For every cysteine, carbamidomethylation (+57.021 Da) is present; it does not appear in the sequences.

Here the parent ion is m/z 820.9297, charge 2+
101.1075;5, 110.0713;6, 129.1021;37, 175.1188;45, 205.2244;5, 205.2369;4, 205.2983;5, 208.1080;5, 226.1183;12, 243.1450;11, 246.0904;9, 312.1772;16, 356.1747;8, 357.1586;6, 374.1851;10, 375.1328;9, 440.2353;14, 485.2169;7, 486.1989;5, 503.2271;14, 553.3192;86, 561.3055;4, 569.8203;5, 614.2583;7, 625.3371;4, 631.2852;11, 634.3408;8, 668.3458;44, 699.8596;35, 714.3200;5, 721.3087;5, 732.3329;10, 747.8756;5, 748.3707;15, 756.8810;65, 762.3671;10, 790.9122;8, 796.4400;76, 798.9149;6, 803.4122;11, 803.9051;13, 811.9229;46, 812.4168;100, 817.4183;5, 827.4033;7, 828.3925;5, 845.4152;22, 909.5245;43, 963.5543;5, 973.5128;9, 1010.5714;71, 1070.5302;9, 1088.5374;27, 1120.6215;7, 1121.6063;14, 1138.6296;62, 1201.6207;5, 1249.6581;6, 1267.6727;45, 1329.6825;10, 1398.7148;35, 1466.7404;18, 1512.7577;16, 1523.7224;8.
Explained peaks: y1+ = 175.1188, y2+ = 312.1772, y3+ = 440.2353, y4+ = 553.3192, y5+ = 668.3458, y6+ = 796.4400, y7+ = 909.5245, y8+ = 1010.5714, y9+ = 1138.6296, y9++ = 569.8203, y10+ = 1267.6727, y10++ = 634.3408, y11+ = 1398.7148, y11++ = 699.8596, y12+ = 1512.7577, y12++ = 756.8810, b2+ = 243.1450, b3+ = 374.1851, b4+ = 503.2271, b5+ = 631.2852, b6+ = 732.3329, b7+ = 845.4152, b8+ = 973.5128, b9+ = 1088.5374, b10+ = 1201.6207, b11+ = 1329.6825, b12+ = 1466.7404, y9-H2O+ = 1120.6215, y9-NH3+ = 1121.6063, y9-NH3++ = 561.3055, y10-H2O+ = 1249.6581, y10-H2O++ = 625.3371, y12-H2O++ = 747.8756, y12-NH3++ = 748.3707, b2-NH3+ = 226.1183, b3-H2O+ = 356.1747, b3-NH3+ = 357.1586, b4-H2O+ = 485.2169, b4-NH3+ = 486.1989, b5-NH3+ = 614.2583, b6-H2O+ = 714.3200, b7-H2O+ = 827.4033, b7-NH3+ = 828.3925, b9-H2O+ = 1070.5302, a1+ = 101.1075, a7+ = 817.4183, p-H2O++ = 811.9229, p-NH3++ = 812.4168, NM internal = 246.0904, NME internal = 375.1328, Imm-H = 110.0713
Interpretation: KNMEQTIKDLQHR (firm)
Modifications: none; Formula: C68H117N23O22S; Precursor error: -1.0 ppm; Share of listed intensity explained: 90%; Cleavages seen: 12 of 12; Measured neutral mass: 1639.845 Da

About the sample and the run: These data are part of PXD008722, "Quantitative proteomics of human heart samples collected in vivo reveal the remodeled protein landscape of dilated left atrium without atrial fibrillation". organism=Homo sapiens. Sample details: material: right atrium biopsy; clinical group: mitral valve regurgitation; fraction: 4. The protein sample was treated with trypsin for digestion. Mass spectrometer: Q Exactive. Fragmentation method: HCD.